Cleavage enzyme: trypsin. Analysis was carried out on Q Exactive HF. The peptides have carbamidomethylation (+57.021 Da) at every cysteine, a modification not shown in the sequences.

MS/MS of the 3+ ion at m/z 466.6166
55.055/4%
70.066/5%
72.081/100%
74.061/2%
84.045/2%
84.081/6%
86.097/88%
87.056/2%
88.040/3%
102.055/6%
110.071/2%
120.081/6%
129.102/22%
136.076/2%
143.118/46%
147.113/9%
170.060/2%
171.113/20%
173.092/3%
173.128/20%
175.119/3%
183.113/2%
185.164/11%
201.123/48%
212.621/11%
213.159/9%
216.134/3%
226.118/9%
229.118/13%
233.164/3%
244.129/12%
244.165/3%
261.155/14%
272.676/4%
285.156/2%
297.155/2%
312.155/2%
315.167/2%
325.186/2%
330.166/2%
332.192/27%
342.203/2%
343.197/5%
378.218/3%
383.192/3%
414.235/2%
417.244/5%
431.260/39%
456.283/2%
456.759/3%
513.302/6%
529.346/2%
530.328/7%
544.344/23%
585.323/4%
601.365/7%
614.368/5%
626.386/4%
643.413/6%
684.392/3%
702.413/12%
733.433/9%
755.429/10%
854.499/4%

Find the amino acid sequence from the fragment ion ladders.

Charge 3+ and m/z 466.6166 put the neutral mass of the precursor at 1396.828 Da.

y ions: C-terminus first, starting mass water plus a proton (19.018):
y1 147.113: +128.095 = K
y2 261.155: +114.042 = N
y3 332.192: +71.037 = A
y4 431.260: +99.068 = V
y5 544.344: +113.084 = L/I
y6 643.413: +99.069 = V
From the last y ion to the whole peptide (MH+): 754.42 = an unresolved gap

b ladder, read from the N-terminal end, beginning with a proton (1.007):
b2 171.113: +170.106 = a gap that could be A + V, or G + L/I
b4 414.235: +243.122 = a gap that could be D + K, or R + S
b5 513.302: +99.067 = V
b6 626.386: +113.084 = L/I
b7 755.429: +129.043 = E
b8 854.499: +99.070 = V

The steps fix <170.106><243.122>VLEVLVANK, where a mass stands for residues that they leave open. Mass does not tell L from I, so L stands for either.

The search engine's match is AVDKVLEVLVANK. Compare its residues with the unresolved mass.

AV accounts for the 170.106 gap (calc. 170.106).
DK accounts for the 243.122 gap (calc. 243.122).
Calculated mass 1396.829 Da; observed 1396.828 Da.

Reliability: 99%
Fragment matches: 72.081 (imm(V)); 74.061 (y1++); 84.045 (imm(E-H2O)); 84.081 (imm(K-NH3)); 86.097 (imm(L/I)); 87.056 (imm(N)); 88.040 (imm(D)); 102.055 (imm(E)); 129.102 (y1-H2O+); 143.118 (a2+); 147.113 (y1+); 171.113 (b2+); 185.164 (internal-VL-CO); 213.159 (internal-VL); 216.134 (y4++); 244.129 (y2-NH3+); 261.155 (y2+); 272.676 (y5++); 285.156 (internal-VAN); 315.167 (y3-NH3+); 332.192 (y3+); 342.203 (internal-VLE); 343.197 (internal-VDK); 378.218 (b7++); 414.235 (b4+); 431.260 (y4+); 456.283 (internal-DKVL); 513.302 (b5+); 544.344 (y5+); 614.368 (y11++); 626.386 (b6+); 643.413 (y6+); 755.429 (b7+); 854.499 (b8+)
Probable co-eluting peptide: DITALIER, charge 2, m/z 465.77; its peaks: 175.119 (y1+); 229.118 (b2+); 330.166 (b3+); 417.244 (y3+); 530.328 (y4+); 601.365 (y5+); 702.413 (y6+)